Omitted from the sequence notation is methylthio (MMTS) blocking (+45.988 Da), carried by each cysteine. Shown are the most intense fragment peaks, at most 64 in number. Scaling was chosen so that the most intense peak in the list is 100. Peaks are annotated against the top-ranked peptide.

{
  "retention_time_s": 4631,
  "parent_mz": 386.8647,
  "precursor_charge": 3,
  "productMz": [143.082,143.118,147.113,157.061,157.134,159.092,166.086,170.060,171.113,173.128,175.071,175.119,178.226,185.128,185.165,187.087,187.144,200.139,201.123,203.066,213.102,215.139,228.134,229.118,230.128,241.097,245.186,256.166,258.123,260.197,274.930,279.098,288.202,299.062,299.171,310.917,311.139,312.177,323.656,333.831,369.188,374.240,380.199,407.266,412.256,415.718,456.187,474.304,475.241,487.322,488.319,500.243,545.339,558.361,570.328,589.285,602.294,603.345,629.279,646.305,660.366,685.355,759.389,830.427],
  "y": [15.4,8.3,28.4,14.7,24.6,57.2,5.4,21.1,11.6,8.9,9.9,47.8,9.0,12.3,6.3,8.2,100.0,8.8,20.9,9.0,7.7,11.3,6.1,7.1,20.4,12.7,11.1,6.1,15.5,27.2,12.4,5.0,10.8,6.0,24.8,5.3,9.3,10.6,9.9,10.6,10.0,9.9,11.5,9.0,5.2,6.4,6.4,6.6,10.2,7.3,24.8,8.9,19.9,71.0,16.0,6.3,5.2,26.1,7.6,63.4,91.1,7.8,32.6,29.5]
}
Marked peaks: 175.12 y1; 312.18 y2; 475.24 y3; 589.29 y4; 646.31 y5; 323.66 y5^2; 759.39 y6; 380.20 y6^2; 830.43 y7; 415.72 y7^2; 143.08 b2; 629.28 y5-17; 500.24 y8-17^2; 159.09 immonium W
Peptide: AAWALGNYHR, 99%
Mods: none
Chemical formula: C53H75N17O13
Precursor mass error: -0.7 ppm
Cleavages seen: 8 of 9
Protein match: Leukocyte receptor cluster member 8 homolog (Leng8, Q8CBY3)
Precursor neutral mass: 1157.572 Da

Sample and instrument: The sample was obtained from Mus musculus. Sample details: strain: TSGFP trophoblast stem cell line; material: trophoblast stem cells; genotype: Tbl1x-3xFlag overexpression; treatment: PD0325901; dose: 3 µM; extract: anti-FLAG co-immunoprecipitation of nuclear extract, on-bead digest; method: Orbitrap Fusion Lumos. Proteolytic enzyme: trypsin. Spectra were acquired by HCD fragmentation.